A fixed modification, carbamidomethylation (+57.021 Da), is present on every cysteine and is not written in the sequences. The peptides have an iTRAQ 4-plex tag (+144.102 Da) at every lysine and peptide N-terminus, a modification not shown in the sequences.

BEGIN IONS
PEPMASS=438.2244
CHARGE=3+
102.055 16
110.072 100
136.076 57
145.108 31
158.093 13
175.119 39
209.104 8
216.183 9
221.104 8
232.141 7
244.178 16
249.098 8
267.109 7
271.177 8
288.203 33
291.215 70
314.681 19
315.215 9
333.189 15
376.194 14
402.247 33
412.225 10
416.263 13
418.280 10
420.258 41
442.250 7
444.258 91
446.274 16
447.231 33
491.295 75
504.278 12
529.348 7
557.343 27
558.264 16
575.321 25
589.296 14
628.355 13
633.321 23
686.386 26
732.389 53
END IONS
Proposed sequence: STLEYQASNR
Match probability: 0.99
Monoisotopic mass: 1311.6541 Da; Bonds covered: 7 of 9; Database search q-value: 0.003; Source protein: Sperm microtubule associated protein 2 (Spmap2, Q9JMB1); Organism: Mus musculus; Neutral mass: 1311.651 Da
Labelled peaks: Imm-E = 102.055, Imm-Y = 136.076, intact tag = 145.108, y_1-17 = 158.093, y_1 = 175.119, b_1 = 232.141, b_2 = 333.189, y_3 = 376.194, a_3 = 418.280, b_3 = 446.274, y_4 = 447.231, y_5-17 = 558.264, b_4 = 575.321

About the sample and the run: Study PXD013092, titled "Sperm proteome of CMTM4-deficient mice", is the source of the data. The biological source of the sample is Mus musculus. Recorded for this sample: material: sperm; itraq mix: Cmtm4 knockout and wild type. The enzyme used for digestion was trypsin. Recorded on Q Exactive.